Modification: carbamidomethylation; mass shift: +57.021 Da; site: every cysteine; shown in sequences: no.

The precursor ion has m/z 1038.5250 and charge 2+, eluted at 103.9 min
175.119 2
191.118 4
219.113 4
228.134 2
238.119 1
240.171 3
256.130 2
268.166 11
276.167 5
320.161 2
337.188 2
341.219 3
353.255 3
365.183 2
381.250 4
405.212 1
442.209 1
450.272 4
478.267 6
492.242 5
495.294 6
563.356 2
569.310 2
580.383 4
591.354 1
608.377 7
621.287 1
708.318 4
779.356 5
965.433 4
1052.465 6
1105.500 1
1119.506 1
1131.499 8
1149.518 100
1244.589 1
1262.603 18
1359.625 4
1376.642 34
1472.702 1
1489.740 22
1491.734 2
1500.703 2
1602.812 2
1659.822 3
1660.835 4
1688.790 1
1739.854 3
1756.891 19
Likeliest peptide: AFTPGLLNLPSWASESETR
Reliability: 99%
Modified residues: none | Elemental formula: C93H142N24O30 | Theoretical neutral mass: 2075.0324 Da | Backbone bonds with an ion: 17 of 18 | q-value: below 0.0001
Labelled peaks: 1149.518 y10, 1376.642 y12, 1489.740 y13, 1756.891 y16, 1262.603 y11, 268.166 PGL internal, 1131.499 y10-H2O, 608.377 PGLLNL internal, 495.294 PGLLN internal, 1052.465 y9, 492.242 y4, 779.356 y7, 276.167 y2, 1660.835 y15 isotope, 219.113 b2, 1359.625 y12-NH3, 381.250 PGLL internal, 191.118 a2, 965.433 y8, 708.318 y6, 341.219 LLN internal, 1739.854 y16-NH3, 1659.822 y15, 569.310 b6-H2O, 175.119 y1, 256.130 TPG internal, 320.161 b3, 1602.812 y14, 228.134 LN internal, 1244.589 y11-H2O, 1472.702 y13-NH3, 621.287 y5, 442.209 PSWA internal, 238.119 TPG-H2O internal, 405.212 y3

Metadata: Sample details: organism: Cuerna striata; material: spermatostyles (pooled from several males); extract: SDS-PAGE gel slice, in-gel tryptic digest; fraction: gel slice 2. Proteolytic enzyme: trypsin. Data acquired on Orbitrap Fusion Lumos.